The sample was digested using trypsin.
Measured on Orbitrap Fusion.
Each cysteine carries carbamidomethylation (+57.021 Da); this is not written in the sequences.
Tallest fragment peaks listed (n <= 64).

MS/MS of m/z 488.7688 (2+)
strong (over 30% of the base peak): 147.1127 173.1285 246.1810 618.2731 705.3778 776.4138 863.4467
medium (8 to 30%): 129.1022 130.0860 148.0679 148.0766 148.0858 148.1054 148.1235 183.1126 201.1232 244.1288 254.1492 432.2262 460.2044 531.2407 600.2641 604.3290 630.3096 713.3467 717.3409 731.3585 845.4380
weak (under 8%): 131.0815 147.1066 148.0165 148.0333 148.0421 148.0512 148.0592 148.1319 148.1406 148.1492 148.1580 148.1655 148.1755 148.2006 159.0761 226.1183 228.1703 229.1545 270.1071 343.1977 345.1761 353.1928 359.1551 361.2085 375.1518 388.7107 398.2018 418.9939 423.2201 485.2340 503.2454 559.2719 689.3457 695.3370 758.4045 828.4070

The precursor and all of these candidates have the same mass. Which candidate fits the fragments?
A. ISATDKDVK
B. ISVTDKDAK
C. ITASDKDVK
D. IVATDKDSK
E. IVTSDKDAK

Option: A; peptide: ISATDKDVK. Matched b and y ions stand at 12 for A, 6 for B, 7 for C, 3 for D and 3 for E.

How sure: 0.99
Fragment annotation: 147.11 -> y1; 246.18 -> y2; 361.21 -> y3; 604.33 -> y5; 705.38 -> y6; 353.19 -> y6 2+; 776.41 -> y7; 388.71 -> y7 2+; 863.45 -> y8; 432.23 -> y8 2+; 201.12 -> b2; 731.36 -> b7; 129.10 -> y1-H2O; 130.09 -> y1-NH3; 228.17 -> y2-H2O; 229.15 -> y2-NH3; 343.20 -> y3-H2O; 758.40 -> y7-H2O; 845.44 -> y8-H2O; 423.22 -> y8-H2O 2+; 183.11 -> b2-H2O; 254.15 -> b3-H2O; 713.35 -> b7-H2O; 173.13 -> a2; 131.08 -> SA-CO internal; 159.08 -> SA internal; 244.13 -> DK internal; 345.18 -> TDK internal; 359.16 -> DKD internal; 375.15 -> SATD internal; 460.20 -> TDKD internal